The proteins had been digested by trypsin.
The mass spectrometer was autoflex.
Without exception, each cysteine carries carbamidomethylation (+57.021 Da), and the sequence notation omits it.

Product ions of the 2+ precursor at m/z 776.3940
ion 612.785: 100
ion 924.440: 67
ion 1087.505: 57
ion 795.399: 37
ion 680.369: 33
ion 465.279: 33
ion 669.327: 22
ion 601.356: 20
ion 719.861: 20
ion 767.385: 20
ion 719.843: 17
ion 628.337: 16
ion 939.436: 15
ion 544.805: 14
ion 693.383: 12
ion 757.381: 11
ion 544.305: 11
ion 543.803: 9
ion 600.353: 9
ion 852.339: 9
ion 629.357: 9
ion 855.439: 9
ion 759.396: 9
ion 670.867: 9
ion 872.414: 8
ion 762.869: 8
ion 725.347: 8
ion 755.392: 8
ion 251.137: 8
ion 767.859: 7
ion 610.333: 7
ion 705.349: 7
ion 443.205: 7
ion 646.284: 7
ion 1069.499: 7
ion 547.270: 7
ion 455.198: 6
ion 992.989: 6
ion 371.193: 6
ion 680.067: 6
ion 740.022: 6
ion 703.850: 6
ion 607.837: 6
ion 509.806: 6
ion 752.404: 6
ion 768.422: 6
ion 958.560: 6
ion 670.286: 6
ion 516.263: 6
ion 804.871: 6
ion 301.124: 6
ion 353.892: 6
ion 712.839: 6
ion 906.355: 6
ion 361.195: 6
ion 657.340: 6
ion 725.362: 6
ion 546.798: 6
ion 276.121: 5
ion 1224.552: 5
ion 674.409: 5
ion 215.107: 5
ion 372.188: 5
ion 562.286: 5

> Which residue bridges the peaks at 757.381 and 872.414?
Measured gap 115.033 versus residue mass 115.027: a match to asparagine (N) with deamidation.

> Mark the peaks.
680.37 = y6 | 795.40 = y7 | 924.44 = y8 | 1087.51 = y9 | 1224.55 = y10 | 612.79 = y10^2 | 669.33 = y11^2 | 719.84 = y12^2 | 465.28 = b4 | 628.34 = b5 | 757.38 = b6 | 872.41 = b7 | 1069.50 = y9-H2O | 610.33 = b5-H2O | 767.39 = p-H2O^2

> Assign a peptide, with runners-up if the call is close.
LTIHYEN(+0.98)GFTISR (prob. 99%)

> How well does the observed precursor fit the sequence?
The m/z calculates to 776.3937, so the error is +0.3 ppm.

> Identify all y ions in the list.
y6, y7, y8, y9, y10, y11 and y12.

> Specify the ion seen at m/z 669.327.
The signal at m/z 669.327 corresponds to y11^2, namely the last 11 residues (IHYENGFTISR), charge 2+.